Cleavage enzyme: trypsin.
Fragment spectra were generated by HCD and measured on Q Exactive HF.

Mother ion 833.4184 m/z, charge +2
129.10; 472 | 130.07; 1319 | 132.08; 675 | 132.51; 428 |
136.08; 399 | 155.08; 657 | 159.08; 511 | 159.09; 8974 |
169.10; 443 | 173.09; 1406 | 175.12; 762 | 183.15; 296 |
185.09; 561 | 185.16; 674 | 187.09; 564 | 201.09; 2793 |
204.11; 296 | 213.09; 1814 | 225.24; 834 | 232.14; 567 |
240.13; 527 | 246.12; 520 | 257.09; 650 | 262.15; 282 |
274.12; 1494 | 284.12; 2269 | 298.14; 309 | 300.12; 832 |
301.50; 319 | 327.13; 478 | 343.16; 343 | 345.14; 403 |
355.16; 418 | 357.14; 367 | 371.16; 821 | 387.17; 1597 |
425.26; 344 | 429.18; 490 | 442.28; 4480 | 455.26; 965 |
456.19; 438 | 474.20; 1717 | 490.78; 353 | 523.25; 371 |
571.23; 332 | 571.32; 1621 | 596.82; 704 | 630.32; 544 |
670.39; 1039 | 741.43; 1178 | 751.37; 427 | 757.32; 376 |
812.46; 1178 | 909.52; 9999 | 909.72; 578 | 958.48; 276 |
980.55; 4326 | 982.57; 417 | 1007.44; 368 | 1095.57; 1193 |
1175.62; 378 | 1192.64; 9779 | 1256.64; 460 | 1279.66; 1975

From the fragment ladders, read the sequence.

Since the precursor at m/z 833.4184 has charge 2+, its neutral mass is 1664.822 Da.

y series read C-terminus first; origin at water plus a proton (19.018):
y1 175.12: +156.10 = R
y2 232.14: +57.02 = G
y4 442.28: +210.14 = possibly L/I + P
y5 571.32: +129.04 = E
y6 670.39: +99.07 = V
y7 741.43: +71.04 = A
y8 812.46: +71.03 = A
y9 909.52: +97.06 = P
y10 980.55: +71.03 = A
y12 1192.64: +212.09 = possibly D + P
y13 1279.66: +87.02 = S
How far from the last y ion to MH+? 386.17 = a gap, not read here

Here is the b series, read from the N-terminus and starting from a proton (1.007):
b2 201.09: +200.08 = possibly A + E
b3 387.17: +186.08 = W
b4 474.20: +87.03 = S
b ion 757.32: +283.12 = possibly P + W

These singly charged ions give only part of the sequence: [200.08 Da]WS[212.09 Da]APAAVE[210.14 Da]GR.

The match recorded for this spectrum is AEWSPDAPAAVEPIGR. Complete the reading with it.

- AE: calculated 200.080, observed 200.08
- PD: calculated 212.080, observed 212.09
- PI: calculated 210.137, observed 210.14
The whole peptide comes to 1664.816 Da, against 1664.822 measured.

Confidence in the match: 99%
Labelled peaks:
- imm. W, 159.09
- int(AP), 169.10
- a2, 173.09
- y1, 175.12
- int(SP), 185.09
- b2, 201.09
- int(PD), 213.09
- y2, 232.14
- int(APA), 240.13
- int(WS-CO), 246.12
- int(WS), 274.12
- int(PDA), 284.12
- int(SPD), 300.12
- int(DAPA), 355.16
- int(SPDA), 371.16
- b3, 387.17
- y4-NH3, 425.26
- y4, 442.28
- y9²⁺, 455.26
- b4-H2O, 456.19
- b4, 474.20
- y10²⁺, 490.78
- int(PDAPAA), 523.25
- y5, 571.32
- y12²⁺, 596.82
- y6, 670.39
- y7, 741.43
- b7, 757.32
- y8, 812.46
- y9, 909.52
- y10, 980.55
- y12, 1192.64
- y13, 1279.66